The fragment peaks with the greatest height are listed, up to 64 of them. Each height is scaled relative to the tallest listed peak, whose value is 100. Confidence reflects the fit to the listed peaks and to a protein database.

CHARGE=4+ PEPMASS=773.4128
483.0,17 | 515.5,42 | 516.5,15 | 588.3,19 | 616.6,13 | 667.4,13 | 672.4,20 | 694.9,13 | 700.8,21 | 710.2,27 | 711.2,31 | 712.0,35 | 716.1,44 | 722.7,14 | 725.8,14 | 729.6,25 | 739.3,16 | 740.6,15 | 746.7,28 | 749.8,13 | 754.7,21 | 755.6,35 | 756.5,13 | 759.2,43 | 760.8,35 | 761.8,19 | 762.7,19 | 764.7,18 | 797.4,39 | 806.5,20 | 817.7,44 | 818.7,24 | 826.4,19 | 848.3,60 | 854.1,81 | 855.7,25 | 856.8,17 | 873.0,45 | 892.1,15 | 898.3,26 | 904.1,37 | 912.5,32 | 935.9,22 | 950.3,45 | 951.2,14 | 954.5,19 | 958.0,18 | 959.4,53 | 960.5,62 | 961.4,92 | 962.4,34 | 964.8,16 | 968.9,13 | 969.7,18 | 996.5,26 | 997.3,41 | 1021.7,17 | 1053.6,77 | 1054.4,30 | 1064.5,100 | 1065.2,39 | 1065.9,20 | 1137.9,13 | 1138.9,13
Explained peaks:
y5: 515.5
y6: 616.6
y8: 760.8
y9: 817.7
y10: 964.8
y27+++: 904.1
b9: 754.7
b10: 855.7
b16++: 759.2
b20++: 959.4
b22++: 1064.5
b23++: 1137.9
y20++ or a12: 1021.7
y5 isotope: 516.5
y8 isotope: 761.8
y9 isotope: 818.7
b10 isotope: 856.8
First choice: AAAPAPAGFTPPELKPDTPSPIFGGSTGGLLR
Confidence in the match: 90%
Lower-ranked matches: none
Modified residues: none; Chemical formula: C141H220N36O42; Bonds covered: 10 of 31; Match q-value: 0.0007; From protein: ABC transporter domain-containing protein (SELMODRAFT_448960, D8TBL2); Precursor neutral mass: 3089.622 Da; Residues the ladder does not order: A1-A5, P6-F9, P11-P16, D17-S20, P21-I22, G25-S26, G28-R32

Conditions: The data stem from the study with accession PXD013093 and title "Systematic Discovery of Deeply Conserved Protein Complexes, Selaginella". Sample origin: Selaginella moellendorffii. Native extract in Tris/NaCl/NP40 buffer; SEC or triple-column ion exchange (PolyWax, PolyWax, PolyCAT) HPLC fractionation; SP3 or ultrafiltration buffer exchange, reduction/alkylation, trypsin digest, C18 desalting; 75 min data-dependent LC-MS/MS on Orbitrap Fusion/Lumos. Conditions of this sample: run type: fraction series; material: green tissue; extract: native protein extract, size exclusion chromatography; fraction: SEC fraction 06. Peptides were produced with trypsin as the protease. Measured on Orbitrap Fusion Lumos. Low-resolution MS/MS; allow 0.5 m/z on fragment masses.